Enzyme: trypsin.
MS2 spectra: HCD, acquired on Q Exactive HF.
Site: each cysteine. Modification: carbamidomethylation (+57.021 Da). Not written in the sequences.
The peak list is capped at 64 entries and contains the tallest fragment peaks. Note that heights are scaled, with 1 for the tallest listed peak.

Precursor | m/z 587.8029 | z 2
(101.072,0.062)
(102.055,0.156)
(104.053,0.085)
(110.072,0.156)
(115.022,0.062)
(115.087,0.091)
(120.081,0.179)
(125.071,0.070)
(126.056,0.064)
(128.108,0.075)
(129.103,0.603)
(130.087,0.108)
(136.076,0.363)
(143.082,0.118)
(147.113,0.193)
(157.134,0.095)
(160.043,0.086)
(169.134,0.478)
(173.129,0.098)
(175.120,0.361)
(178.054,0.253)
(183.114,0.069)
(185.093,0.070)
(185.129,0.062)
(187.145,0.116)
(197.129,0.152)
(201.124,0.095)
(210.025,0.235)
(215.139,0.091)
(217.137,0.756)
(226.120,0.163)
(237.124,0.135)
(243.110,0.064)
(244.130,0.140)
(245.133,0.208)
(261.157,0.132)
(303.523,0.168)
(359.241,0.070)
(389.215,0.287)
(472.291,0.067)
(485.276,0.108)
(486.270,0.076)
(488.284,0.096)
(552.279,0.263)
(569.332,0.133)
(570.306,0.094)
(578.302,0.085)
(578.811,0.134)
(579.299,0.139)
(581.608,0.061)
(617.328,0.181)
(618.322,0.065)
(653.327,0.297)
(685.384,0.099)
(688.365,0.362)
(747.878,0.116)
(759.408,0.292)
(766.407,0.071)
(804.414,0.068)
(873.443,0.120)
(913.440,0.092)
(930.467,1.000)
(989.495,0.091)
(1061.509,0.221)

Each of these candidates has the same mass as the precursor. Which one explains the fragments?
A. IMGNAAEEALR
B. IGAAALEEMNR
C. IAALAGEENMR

A fits best.

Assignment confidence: almost certain
Peak labels: y1 175.120; y3 359.241; y4 488.284; y5 617.328; y6 688.365; y7 759.408; y8 873.443; y9 930.467; y10 1061.509; b2 245.133; y9-NH3 913.440; a2 217.137; GNA internal 243.110; E immonium 102.055; M immonium 104.053